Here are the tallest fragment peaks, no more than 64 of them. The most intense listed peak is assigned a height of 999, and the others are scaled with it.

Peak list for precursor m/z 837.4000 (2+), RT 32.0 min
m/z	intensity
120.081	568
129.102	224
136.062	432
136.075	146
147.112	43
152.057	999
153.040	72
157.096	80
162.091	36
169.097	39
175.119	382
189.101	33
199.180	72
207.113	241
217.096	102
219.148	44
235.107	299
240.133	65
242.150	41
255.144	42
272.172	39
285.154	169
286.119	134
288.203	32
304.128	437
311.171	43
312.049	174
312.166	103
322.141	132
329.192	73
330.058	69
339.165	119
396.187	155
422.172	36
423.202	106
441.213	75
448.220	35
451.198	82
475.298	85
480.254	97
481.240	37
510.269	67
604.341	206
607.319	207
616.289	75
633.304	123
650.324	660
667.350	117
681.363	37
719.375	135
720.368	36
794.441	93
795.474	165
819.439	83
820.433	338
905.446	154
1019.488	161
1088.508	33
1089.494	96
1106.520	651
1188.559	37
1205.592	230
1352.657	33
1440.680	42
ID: FSSFVSNWDEATKR
Probability correct: 99%
Chemical formula: C75H108N20O24; Theoretical neutral mass: 1672.7845 Da; Precursor error: +0.5 ppm; Share of listed intensity explained: 40%; Protein match: Ribosomal L1 domain-containing protein 1 (RSL1D1, O76021); Organism: Homo sapiens; Neutral mass: 1672.785 Da; Order not fixed by the main ion series: F1-S2, W8-D9, A11-K13
Labelled peaks: 1106.520: y(9), 120.081: F immonium, 304.128: b(3)-H2O, 175.119: y(1), 235.107: b(2), 207.113: a(2), 1205.592: y(10), 604.341: y(5), 1019.488: y(8), 905.446: y(7), 322.141: b(3), 217.096: b(2)-H2O, 1089.494: y(9)-NH3, 475.298: y(4), 451.198: b(4)-H2O, 1188.559: y(10)-NH3, 448.220: internal FVSN, 1088.508: y(9)-H2O, 1352.657: y(11)

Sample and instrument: Organism: Homo sapiens. Experimental condition: material: lung tissue; clinical group: lung squamous cell carcinoma tumor; method: label-free LC-MS/MS, Q Exactive, basic reversed-phase fractionation; fraction: bRPLC fraction 05. Fragmentation used: HCD.